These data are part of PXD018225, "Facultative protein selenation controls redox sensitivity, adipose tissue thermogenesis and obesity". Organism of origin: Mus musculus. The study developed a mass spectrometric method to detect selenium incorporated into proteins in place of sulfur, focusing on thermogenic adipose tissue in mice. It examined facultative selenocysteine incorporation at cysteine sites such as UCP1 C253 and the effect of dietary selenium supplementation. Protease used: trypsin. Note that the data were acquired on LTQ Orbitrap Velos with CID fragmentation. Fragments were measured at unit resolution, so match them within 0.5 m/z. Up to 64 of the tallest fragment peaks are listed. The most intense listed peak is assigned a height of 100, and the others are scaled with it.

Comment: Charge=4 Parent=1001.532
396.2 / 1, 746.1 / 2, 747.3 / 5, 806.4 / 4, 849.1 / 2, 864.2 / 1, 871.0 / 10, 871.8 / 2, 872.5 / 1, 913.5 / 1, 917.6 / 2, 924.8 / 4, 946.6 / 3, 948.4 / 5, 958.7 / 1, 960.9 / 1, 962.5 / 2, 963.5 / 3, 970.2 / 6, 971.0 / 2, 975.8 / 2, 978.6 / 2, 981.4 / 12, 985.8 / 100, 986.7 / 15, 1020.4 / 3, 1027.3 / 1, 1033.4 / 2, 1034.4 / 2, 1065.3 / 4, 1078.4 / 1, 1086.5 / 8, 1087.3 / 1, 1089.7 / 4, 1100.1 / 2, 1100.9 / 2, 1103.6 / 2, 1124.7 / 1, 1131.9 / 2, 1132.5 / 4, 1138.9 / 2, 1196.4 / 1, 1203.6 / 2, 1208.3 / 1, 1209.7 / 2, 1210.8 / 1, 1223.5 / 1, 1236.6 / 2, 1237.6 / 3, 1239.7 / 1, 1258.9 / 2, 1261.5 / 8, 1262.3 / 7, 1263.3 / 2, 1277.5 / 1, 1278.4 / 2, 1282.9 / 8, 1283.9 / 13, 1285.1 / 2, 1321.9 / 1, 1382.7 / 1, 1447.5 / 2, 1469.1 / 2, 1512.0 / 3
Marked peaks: 747.3 -> b5 | 871.0 -> b12^2 | 963.5 -> y4-H2O | 970.2 -> y12^2 | 981.4 -> y4 | 1020.4 -> b8 | 1086.5 -> y22^3 | 1089.7 -> b16^2 | 1203.6 -> b18^2 | 1512.0 -> b23^2
Leading candidate: [+229.1629]-SGEEDSSVFSK[+229.1629]EPLNIVETQEEETM[+15.9949]K[+229.1629]K[+229.1629] (confidence 99%)
PTMs: a TMT 6/10/11-plex tag on the N-terminus, a TMT 6/10/11-plex tag on K11, oxidation on M25, a TMT 6/10/11-plex tag on K26 and a TMT 6/10/11-plex tag on K27
Formula: C161[13C]16H288N36[15N]4O61S
Calculated monoisotopic mass: 4002.0802 Da
Intensity explained: 18%
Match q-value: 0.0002
Protein match: cGMP-inhibited 3',5'-cyclic phosphodiesterase 3B (Pde3b, Q61409)
Position in protein: 581-607
Protein's organism: Mus musculus
Observed mass: 4002.099 Da